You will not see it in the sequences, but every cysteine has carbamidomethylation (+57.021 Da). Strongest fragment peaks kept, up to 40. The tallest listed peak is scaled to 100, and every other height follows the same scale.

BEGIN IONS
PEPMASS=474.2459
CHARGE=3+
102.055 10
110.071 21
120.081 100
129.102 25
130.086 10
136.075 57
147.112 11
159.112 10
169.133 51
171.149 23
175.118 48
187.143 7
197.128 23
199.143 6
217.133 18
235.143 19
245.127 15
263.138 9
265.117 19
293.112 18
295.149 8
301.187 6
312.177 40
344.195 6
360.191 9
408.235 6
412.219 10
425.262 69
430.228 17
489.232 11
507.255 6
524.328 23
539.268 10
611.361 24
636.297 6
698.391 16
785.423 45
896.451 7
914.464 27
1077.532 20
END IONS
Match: FPVYESSSVLHR
Confidence: very high
Other possibilities: -
Modifications: none
Calculated mass: 1419.7147 Da
Intensity explained: 85%
Bonds covered: 10 of 11
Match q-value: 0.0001
Measured neutral mass: 1419.716 Da
Order not shown by the fragments: F1-P2
Ions assigned: 102.06 (imm E); 110.07 (imm H); 120.08 (imm F); 136.08 (imm Y); 169.13 (internal-PV-CO); 175.12 (y1); 197.13 (internal-PV); 217.13 (a2); 235.14 (internal-VY-CO); 245.13 (b2); 263.14 (internal-VY); 265.12 (internal-YE-CO); 293.11 (internal-YE); 295.15 (y2-NH3); 312.18 (y2); 344.20 (b3); 360.19 (internal-PVY); 408.24 (y3-NH3); 425.26 (y3); 489.23 (internal-PVYE); 507.26 (b4); 524.33 (y4); 539.27 (y9^2); 611.36 (y5); 636.30 (b5); 698.39 (y6); 785.42 (y7); 896.45 (y8-H2O); 914.46 (y8); 1077.53 (y9)

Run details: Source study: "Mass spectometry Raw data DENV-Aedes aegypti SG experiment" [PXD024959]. Species listed for the study: Aedes aegypti and Dengue virus. The peptides result from digestion with trypsin.